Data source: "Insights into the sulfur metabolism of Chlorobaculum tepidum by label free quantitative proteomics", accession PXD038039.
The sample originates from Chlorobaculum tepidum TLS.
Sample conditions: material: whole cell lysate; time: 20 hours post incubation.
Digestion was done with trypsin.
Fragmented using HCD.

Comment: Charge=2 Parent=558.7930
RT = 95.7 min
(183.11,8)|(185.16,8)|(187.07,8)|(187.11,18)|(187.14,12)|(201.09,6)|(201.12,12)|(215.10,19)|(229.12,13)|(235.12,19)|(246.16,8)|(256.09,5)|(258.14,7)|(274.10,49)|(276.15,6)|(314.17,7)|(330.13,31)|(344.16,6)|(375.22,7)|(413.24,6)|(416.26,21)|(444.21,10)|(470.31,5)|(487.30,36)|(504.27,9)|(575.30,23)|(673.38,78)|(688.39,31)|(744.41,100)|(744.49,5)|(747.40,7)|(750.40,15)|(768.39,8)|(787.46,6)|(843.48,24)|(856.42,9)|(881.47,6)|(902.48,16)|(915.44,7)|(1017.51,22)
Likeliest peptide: VDDVLAEVEK (0.99)
Elemental formula: C48H81N11O19
Monoisotopic mass: 1115.5710 Da
Error: +0.4 ppm
Intensity explained: 30%
Backbone bonds with an ion: 8 of 9
Protein: Chromosome partition protein Smc (smc, Q8KBS6)
Organism: Chlorobaculum tepidum
Order taken from the database: E9-K10
Peak labels: 187.11 [a2] | 215.10 [b2] | 258.14 [y2-H2O] | 276.15 [y2] | 314.17 [internal-LAE] | 330.13 [b3] | 375.22 [y3] | 413.24 [internal-VLAE] | 504.27 [y4] | 575.30 [y5] | 688.39 [y6] | 787.46 [y7] | 902.48 [y8] | 1017.51 [y9]